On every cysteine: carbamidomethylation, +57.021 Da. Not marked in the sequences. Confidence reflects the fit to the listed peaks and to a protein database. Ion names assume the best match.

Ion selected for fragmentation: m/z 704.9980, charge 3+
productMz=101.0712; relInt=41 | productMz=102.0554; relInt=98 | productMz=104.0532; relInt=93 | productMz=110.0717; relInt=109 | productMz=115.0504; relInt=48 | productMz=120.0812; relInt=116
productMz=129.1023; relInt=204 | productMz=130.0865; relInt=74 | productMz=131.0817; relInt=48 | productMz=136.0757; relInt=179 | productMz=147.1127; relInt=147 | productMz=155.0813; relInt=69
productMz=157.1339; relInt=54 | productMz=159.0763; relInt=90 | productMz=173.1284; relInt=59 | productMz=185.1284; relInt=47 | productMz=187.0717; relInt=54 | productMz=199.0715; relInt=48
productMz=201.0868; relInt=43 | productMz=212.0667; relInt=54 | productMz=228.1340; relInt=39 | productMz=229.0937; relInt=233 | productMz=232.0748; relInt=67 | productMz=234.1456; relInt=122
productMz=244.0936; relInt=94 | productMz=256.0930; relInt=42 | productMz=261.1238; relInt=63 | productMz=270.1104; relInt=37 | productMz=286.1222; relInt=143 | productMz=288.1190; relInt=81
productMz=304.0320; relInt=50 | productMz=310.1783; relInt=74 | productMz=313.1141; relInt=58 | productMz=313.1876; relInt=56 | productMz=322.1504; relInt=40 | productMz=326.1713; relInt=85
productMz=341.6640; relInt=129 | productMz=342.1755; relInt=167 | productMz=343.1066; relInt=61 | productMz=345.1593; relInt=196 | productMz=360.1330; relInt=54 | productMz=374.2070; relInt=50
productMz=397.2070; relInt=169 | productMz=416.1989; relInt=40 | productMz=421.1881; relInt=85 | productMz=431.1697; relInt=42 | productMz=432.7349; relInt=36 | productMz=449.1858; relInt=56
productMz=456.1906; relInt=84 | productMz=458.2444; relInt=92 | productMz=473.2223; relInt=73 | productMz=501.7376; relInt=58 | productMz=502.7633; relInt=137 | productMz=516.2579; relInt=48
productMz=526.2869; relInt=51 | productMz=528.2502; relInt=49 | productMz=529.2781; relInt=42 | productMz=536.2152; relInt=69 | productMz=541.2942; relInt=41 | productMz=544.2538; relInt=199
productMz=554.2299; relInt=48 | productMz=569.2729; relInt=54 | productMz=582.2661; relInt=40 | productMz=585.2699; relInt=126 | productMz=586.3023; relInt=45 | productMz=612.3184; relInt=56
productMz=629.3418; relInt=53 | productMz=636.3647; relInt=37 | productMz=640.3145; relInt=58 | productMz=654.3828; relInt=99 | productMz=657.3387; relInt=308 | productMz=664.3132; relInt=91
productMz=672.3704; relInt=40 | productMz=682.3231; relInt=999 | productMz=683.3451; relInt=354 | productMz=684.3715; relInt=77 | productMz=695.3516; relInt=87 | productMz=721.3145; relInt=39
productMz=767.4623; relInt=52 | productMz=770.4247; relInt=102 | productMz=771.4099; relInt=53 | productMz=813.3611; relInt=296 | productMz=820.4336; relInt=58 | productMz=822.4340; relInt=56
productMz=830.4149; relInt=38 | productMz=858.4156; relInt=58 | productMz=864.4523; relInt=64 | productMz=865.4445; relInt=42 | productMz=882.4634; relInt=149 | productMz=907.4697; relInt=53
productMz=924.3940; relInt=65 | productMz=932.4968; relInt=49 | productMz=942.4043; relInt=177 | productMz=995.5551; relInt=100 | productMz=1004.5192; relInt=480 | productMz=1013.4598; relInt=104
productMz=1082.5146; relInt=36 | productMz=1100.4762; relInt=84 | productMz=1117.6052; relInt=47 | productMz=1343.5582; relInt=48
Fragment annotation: 682.3231 is y(6), 657.3387 is b(6), 813.3611 is y(7), 129.1023 is y(1)-H2O, 544.2538 is b(5), 345.1593 is CAL internal, 136.0757 is Imm-Y, 942.4043 is y(8), 397.2070 is y(3), 147.1127 is y(1), 286.1222 is MPG internal, 341.6640 is y(6) 2+, 585.2699 is y(5), 234.1456 is y(2), 770.4247 is b(7), 102.0554 is Imm-E, 244.0936 is GGE internal, 104.0532 is Imm-M, 458.2444 is CALI internal, 664.3132 is y(6)-H2O, 159.0763 is SA internal, 456.1906 is b(4)-NH3, 1100.4762 is y(10), 288.1190 is ESA internal, 130.0865 is y(1)-NH3, 473.2223 is b(4), 155.0813 is PG internal, 536.2152 is PGMYS internal, 232.0748 is CA internal, 924.3940 is y(8)-H2O, 640.3145 is b(6)-NH3, 313.1876 is b(3), 449.1858 is PGMY internal, 360.1330 is AQC internal, 187.0717 is GE internal, 157.1339 is a(2), 629.3418 is a(6), 528.2502 is y(4), 131.0817 is SA-CO internal, 516.2579 is a(5), 1343.5582 is y(13), 115.0504 is GG internal, 185.1284 is b(2), 201.0868 is AE internal, 431.1697 is AQCA internal, 101.0712 is Imm-Q, 228.1340 is IGG internal, 270.1104 is ESA-H2O internal
Putative peptide: IAQCALIGGESAEMPGMYSK
Confidence: 99%
Modifications: only the fixed ones; Elemental formula: C89H145N23O30S3; Share of listed intensity explained: 57%; Taxon: Helicobacter cinaedi; Measured neutral mass: 2111.972 Da
Looks chimeric with: NNLKPLDSLLPSHPYIYK/3 at m/z 704.72, with 229.0937 is b(2), 310.1783 is y(2), 342.1755 is b(3), 820.4336 is y(6), 882.4634 is b(8), 907.4697 is y(7), 995.5551 is b(9), 1004.5192 is y(8), 1117.6052 is y(9)

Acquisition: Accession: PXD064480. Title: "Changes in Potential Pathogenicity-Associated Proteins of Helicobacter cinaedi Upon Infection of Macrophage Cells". Sampled organism(s): Helicobacter cinaedi CCUG 18818 = ATCC BAA-847. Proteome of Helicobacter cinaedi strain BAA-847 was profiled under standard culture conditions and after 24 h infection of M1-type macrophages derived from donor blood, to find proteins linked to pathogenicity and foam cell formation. Bacterial cells lysed in SDS/urea, reduced with DTT, alkylated with iodoacetamide, trypsin digested, StageTip desalted; nanoLC on 50 cm C18 column, Q Exactive HF-X DDA top-15 HCD; Mascot and X! Tandem search. The sample: strain: ATCC BAA-847. The protease here was trypsin.